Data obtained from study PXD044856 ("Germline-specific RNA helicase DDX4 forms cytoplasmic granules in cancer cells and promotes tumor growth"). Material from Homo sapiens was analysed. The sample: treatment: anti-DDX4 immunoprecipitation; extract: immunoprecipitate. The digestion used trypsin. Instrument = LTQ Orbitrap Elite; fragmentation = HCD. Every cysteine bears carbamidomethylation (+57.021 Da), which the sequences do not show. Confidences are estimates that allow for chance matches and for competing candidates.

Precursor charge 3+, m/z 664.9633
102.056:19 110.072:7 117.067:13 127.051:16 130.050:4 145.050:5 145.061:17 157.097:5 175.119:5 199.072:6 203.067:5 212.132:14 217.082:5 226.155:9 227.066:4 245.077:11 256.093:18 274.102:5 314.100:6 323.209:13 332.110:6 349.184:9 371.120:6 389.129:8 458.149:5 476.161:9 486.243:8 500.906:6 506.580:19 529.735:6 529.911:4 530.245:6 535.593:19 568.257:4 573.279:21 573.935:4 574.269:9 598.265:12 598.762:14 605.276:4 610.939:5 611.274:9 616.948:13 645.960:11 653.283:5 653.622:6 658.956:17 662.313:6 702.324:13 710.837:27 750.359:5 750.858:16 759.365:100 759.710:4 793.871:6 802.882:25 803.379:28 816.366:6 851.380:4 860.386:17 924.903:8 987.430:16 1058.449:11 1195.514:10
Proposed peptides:
1. GSEDSPPKHAGNNESHSSR - 0.99
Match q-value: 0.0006
Matched peaks: 102.056 imm. E | 110.072 imm. H | 117.067 a2 | 127.051 b2-H2O | 145.061 b2 | 175.119 y1 | 199.072 int SE-H2O | 203.067 int DS | 217.082 int SE | 226.155 int PK | 227.066 int ED-H2O | 245.077 int ED | 256.093 b3-H2O | 274.102 b3 | 314.100 int SED-H2O | 323.209 int PPK | 332.110 int SED | 349.184 y3 | 371.120 b4-H2O | 389.129 b4 | 458.149 b5-H2O | 476.161 b5 | 486.243 y4 | 529.735 y10^2 | 573.279 y5 | 573.935 y16^3 | 598.265 y11^2 | 598.762 y11^2 iso1 | 616.948 y17^3 | 645.960 y18^3 | 658.956 prec-H2O^3 | 662.313 y12^2 | 702.324 y6 | 710.837 y13^2 | 750.359 y14-H2O^2 | 750.858 y14-NH3^2 | 759.365 y14^2 | 793.871 y15-H2O^2 | 802.882 y15^2 | 803.379 y15^2 iso1 | 816.366 y7 | 851.380 y16-H2O^2 | 860.386 y16^2 | 924.903 y17^2 | 987.430 y9 | 1058.449 y10 | 1195.514 y11